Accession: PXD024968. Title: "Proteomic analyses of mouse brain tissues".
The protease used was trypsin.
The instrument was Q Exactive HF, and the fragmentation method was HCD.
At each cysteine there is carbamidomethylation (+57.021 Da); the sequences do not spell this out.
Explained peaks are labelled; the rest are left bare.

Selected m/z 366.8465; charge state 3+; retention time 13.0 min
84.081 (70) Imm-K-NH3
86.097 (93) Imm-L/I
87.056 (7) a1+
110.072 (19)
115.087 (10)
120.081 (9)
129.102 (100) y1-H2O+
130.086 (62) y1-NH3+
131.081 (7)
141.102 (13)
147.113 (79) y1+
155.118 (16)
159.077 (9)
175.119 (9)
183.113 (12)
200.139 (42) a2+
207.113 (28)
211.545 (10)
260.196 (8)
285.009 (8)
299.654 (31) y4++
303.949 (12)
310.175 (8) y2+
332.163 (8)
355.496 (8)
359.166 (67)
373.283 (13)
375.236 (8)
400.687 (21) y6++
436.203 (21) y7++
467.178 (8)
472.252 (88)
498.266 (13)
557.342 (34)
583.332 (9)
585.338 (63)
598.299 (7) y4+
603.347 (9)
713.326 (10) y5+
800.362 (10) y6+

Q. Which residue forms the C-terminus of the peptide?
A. It is lysine (K).

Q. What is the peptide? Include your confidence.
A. NIASDCKYK
Conf.: confident, 99%